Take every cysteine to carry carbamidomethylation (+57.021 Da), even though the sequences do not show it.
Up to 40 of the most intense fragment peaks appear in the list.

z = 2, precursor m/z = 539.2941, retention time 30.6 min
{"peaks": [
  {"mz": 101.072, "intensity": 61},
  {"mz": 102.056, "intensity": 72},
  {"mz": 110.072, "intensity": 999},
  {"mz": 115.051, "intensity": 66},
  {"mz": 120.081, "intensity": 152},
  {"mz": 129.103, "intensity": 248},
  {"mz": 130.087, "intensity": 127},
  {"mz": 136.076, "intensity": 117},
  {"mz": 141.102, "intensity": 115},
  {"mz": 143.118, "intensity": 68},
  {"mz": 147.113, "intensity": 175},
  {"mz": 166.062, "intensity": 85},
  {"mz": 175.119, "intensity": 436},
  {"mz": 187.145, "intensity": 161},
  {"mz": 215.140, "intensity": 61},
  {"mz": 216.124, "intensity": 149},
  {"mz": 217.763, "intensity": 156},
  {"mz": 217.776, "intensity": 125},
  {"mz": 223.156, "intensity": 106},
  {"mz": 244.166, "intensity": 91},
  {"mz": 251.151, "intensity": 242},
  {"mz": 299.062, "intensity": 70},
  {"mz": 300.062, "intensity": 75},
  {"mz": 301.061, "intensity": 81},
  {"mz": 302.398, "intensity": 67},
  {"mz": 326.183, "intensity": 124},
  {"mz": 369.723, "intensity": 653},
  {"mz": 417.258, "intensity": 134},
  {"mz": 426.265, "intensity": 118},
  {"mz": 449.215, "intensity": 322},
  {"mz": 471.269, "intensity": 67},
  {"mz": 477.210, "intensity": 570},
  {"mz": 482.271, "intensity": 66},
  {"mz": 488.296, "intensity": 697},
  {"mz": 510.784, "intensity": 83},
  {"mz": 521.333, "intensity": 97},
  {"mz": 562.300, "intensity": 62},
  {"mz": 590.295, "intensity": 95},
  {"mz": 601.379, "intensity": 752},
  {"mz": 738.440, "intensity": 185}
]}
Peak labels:
| m/z | ion |
|---|---|
| 110.072 | immonium H |
| 601.379 | y4 |
| 488.296 | y3 |
| 369.723 | y5(2+) |
| 477.210 | b4 |
| 175.119 | y1 |
| 449.215 | a4 |
| 251.151 | internal IH |
| 738.440 | y5 |
| 417.258 | y2 |
| 426.265 | y6(2+) |
| 223.156 | internal IH-CO |
| 590.295 | b5 |
| 471.269 | y3-NH3 |
| 562.300 | a5 |
| 101.072 | immonium Q |
Match: [Gln->pyro-Glu]-QDIHLAK[GG]R
Match confidence: secure, 99%
PTMs: cyclisation to pyroglutamate on the N-terminus and a diglycine remnant of ubiquitin on K7
Calculated mass: 1076.5727 Da
Bonds covered: 6 of 7
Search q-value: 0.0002
From protein: Protein sel-1 homolog 1 (SEL1L, Q9UBV2)
Residues: 682-689
Species: Homo sapiens
Precursor neutral mass: 1076.574 Da
Order taken from the database: Q1-D2

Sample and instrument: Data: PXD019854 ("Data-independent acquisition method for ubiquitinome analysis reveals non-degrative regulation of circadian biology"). The sample material stems from Homo sapiens. Experimental condition: strain: U2OS; material: cells; treatment: MG132 (proteasome inhibitor); dose: 10 µM; time: 4 h; medium: DMEM with 10% fetal bovine serum; extract: diGly (K-ε-GG) antibody enrichment; fraction: pool P1. Proteolysis: trypsin. Measured on Q Exactive (HCD).